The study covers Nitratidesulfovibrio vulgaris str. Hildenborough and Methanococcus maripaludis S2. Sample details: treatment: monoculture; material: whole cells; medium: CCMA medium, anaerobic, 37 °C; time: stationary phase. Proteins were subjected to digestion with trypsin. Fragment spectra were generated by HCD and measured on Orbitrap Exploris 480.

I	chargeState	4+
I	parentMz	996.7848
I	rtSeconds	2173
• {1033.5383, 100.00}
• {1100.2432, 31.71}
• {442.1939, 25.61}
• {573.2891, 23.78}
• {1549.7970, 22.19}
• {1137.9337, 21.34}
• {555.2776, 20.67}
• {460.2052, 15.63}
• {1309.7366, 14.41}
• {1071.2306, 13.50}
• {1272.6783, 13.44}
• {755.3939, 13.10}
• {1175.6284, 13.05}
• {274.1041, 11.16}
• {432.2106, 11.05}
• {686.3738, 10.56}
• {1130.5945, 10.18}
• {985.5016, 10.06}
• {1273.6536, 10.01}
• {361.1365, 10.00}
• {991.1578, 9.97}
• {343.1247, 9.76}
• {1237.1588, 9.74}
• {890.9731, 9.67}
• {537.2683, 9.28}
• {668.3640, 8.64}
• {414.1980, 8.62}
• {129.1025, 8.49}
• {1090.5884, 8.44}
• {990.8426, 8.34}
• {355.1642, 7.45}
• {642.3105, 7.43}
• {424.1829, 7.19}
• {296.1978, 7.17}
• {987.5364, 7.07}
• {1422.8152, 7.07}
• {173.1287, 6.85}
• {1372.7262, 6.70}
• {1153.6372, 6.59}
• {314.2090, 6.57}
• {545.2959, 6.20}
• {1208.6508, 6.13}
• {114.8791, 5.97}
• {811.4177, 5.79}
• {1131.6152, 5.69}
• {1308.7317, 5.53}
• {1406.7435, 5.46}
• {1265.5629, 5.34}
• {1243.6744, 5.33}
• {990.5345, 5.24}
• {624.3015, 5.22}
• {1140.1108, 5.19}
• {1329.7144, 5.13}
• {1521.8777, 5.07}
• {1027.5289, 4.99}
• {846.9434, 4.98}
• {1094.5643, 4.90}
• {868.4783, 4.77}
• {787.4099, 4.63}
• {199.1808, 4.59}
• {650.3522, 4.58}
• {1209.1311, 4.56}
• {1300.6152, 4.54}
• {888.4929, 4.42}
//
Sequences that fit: {"TGDSVLISIPEQSIAGHVAFGEGKLAYITGGKHVGEFAK": 0.99}
Modified residues: none
Chemical formula: C180H283N47O55
Precursor error: +7.7 ppm
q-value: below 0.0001
Source protein: Small ribosomal subunit protein eS4 (rps4e, P62428)
Organism: Methanococcus maripaludis
Observed mass: 3983.110 Da
Residues whose order the peaks leave open: T1-D3, P10-Q12, S13-I14, A19-E22, G23-A26, T29-K32, V34-K39
Assignments:
- 129.1025: y1-H2O
- 274.1041: b3
- 296.1978: internal LIS-H2O
- 314.2090: internal LIS
- 343.1247: b4-H2O
- 355.1642: internal PEQ
- 361.1365: b4
- 432.2106: a5
- 442.1939: b5-H2O
- 460.2052: b5
- 545.2959: a6
- 555.2776: b6-H2O
- 573.2891: b6
- 650.3522: y6
- 668.3640: b7-H2O
- 686.3738: b7
- 755.3939: b8-H2O
- 787.4099: y7
- 868.4783: b9-H2O
- 888.4929: y17²⁺
- 1033.5383: y30³⁺
- 1071.2306: y31³⁺
- 1090.5884: y21²⁺
- 1094.5643: b11-H2O
- 1100.2432: y32³⁺
- 1130.5945: y11
- 1131.6152: y22-NH3²⁺
- 1137.9337: y33³⁺
- 1140.1108: y22²⁺
- 1175.6284: y34³⁺
- 1208.6508: y23²⁺
- 1237.1588: y24²⁺
- 1243.6744: y12
- 1272.6783: y25²⁺
- 1372.7262: y27²⁺
- 1406.7435: y13
- 1549.7970: y30²⁺